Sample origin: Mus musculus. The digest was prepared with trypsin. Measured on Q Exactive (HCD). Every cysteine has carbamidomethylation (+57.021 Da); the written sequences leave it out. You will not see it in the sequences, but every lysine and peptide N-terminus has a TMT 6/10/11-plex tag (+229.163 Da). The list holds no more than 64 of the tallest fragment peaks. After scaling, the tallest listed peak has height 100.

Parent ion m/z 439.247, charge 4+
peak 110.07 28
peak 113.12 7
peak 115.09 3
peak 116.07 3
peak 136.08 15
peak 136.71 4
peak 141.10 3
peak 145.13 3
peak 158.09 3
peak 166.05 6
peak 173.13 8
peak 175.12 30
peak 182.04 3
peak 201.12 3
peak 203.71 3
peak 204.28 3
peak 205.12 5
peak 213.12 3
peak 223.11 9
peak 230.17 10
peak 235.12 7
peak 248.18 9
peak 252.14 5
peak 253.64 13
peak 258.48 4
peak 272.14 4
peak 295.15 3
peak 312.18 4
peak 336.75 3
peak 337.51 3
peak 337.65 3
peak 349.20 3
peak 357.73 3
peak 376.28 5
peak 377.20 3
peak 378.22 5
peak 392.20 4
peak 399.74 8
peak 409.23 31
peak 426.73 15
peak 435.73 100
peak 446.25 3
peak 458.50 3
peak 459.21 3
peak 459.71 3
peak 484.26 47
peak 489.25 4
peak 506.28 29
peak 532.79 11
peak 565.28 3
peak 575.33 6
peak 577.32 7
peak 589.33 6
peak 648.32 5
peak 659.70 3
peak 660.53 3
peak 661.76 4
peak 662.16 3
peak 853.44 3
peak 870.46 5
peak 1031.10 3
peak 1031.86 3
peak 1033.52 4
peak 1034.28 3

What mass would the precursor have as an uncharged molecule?
Using (m/z − 1.00728) × 4, the mass is 1752.959 Da.

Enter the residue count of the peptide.
Length: 14 residues.

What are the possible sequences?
{"GRPSQDPPLAPPHR": 0.99}

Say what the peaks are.
175.12	y1
312.18	y2
409.23	y3
205.12	y3^2+
506.28	y4
253.64	y4^2+
577.32	y5
378.22	b5^2+
870.46	b6
435.73	b6^2+
484.26	b7^2+
532.79	b8^2+
589.33	b9^2+
158.09	y1-NH3
295.15	y2-NH3
392.20	y3-NH3
489.25	y4-NH3
853.44	b6-NH3
426.73	b6-H2O^2+
235.12	int PH
110.07	immonium H
230.17	whole tag

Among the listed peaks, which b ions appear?
b5, b6, b7, b8 and b9.